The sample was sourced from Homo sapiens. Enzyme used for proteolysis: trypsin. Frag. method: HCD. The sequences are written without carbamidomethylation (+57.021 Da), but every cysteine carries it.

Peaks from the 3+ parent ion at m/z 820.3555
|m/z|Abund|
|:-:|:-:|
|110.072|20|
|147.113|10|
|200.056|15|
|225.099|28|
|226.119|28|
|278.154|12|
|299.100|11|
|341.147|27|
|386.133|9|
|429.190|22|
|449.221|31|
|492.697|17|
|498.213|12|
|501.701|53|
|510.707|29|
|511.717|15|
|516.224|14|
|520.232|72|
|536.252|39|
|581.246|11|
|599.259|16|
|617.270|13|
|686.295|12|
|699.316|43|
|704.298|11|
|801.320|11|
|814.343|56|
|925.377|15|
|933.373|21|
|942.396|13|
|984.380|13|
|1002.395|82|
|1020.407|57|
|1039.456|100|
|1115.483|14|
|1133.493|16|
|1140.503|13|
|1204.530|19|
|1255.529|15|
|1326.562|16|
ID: HSGFSTSDNSIAN(deam)TPQDYSGNMK (0.99)
Mods: deamidation on N13
Molecular formula: C101H151N29O41S
Calculated monoisotopic mass: 2458.0343 Da
Precursor error: +4.2 ppm
Bond coverage: 18 of 22
Measured neutral mass: 2458.045 Da
Order not shown by the fragments: H1-S2, G3-F4, D8-N9, G20-N21
Fragment annotation: 110.072 -> immonium H | 147.113 -> y1 | 225.099 -> b2 | 226.119 -> internal-PQ | 278.154 -> y2 | 341.147 -> internal-PQD | 429.190 -> b4 | 449.221 -> y4 | 498.213 -> b5-H2O | 501.701 -> b10-H2O 2+ | 510.707 -> b10 2+ | 511.717 -> y9-NH3 2+ | 516.224 -> b5 | 520.232 -> y9 2+ | 536.252 -> y5 | 599.259 -> b6-H2O | 617.270 -> b6 | 686.295 -> b7-H2O | 699.316 -> y6 | 704.298 -> b7 | 801.320 -> b8-H2O | 814.343 -> y7 | 925.377 -> y8-NH3 | 933.373 -> b9 | 942.396 -> y8 | 1002.395 -> b10-H2O | 1020.407 -> b10 | 1039.456 -> y9 | 1115.483 -> b11-H2O | 1133.493 -> b11 | 1140.503 -> y10 | 1204.530 -> b12 | 1255.529 -> y11 | 1326.562 -> y12